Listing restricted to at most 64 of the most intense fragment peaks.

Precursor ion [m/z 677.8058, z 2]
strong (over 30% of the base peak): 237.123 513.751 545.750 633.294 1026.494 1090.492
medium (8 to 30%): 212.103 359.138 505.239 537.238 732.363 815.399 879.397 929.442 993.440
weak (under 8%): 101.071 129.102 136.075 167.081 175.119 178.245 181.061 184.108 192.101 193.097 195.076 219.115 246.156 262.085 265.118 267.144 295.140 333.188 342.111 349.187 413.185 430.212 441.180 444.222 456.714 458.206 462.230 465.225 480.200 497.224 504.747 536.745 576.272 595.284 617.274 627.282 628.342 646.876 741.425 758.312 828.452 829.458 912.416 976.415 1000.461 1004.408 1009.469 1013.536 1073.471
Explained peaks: 175.119 -> y1 +R | 246.156 -> y2 +A | 333.188 -> y3 +S | 462.230 -> y4 +E | 576.272 -> y5 +N | 633.294 -> y6 +G | 732.363 -> y7 +V | 879.397 -> y8 +M[+15.9949] | 993.440 -> y9 +N | 497.224 -> y9 2+ | 1090.492 -> y10 +P | 545.750 -> y10 2+ | 627.282 -> y11 2+ +Y | 265.118 -> b2 +TY | 444.222 -> y4-H2O | 815.399 -> y8-CH4SO | 929.442 -> y9-CH4SO | 976.415 -> y9-NH3 | 465.225 -> y9-CH4SO 2+ | 1026.494 -> y10-CH4SO | 1073.471 -> y10-NH3 | 513.751 -> y10-CH4SO 2+ | 536.745 -> y10-H2O 2+ | 537.238 -> y10-NH3 2+ | 595.284 -> y11-CH4SO 2+ | 458.206 -> b4-H2O | 1004.408 -> b9-H2O | 237.123 -> a2 | 184.108 -> internal PN-CO | 212.103 -> internal PN | 262.085 -> internal NM[+15.9949] | 359.138 -> internal PNM[+15.9949] | 136.075 -> imm(Y)
Matches:
  TYPNM[+15.9949]VGNESAR - firm
PTMs: oxidation on M5
Molecular formula: C55H87N17O21S
Theoretical neutral mass: 1353.5983 Da
Precursor error: -0.9 ppm
Explained intensity: 89%
Bond coverage: 11 of 11
Order taken from the database: none

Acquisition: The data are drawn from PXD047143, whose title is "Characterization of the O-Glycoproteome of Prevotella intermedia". The specimen is from Prevotella intermedia ATCC 25611 = DSM 20706. Experimental condition: strain: ATCC 25611. Protease used: trypsin. The measurements were made on Orbitrap Fusion Lumos.